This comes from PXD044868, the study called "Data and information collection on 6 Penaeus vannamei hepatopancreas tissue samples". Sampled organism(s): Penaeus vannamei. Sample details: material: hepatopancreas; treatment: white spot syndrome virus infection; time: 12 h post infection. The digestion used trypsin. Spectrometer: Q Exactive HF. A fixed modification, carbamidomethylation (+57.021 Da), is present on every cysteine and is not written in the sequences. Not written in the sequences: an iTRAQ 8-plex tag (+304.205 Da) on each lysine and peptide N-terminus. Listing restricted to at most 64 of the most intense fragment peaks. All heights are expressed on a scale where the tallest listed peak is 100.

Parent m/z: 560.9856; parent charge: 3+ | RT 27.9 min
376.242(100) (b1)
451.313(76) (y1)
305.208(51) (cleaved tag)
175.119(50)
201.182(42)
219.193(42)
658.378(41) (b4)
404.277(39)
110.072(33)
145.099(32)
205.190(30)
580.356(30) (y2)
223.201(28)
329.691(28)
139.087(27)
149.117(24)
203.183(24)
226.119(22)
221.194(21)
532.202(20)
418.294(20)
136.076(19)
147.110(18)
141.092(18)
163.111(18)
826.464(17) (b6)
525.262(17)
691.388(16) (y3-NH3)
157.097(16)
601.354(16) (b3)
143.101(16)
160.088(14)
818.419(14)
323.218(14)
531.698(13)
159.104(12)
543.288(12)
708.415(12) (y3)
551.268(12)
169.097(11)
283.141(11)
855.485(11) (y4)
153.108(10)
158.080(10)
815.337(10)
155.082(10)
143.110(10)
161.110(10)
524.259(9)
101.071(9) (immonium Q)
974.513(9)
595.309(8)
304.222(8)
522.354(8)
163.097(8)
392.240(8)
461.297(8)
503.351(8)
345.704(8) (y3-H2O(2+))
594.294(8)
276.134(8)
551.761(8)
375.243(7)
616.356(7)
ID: APQGPAFQEK
Estimated probability: 99%
Calculated monoisotopic mass: 1679.9456 Da
Mass error: -6.3 ppm
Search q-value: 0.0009
Protein's organism: Penaeus vannamei
Observed mass: 1679.935 Da
Specificity: one end was not made by the enzyme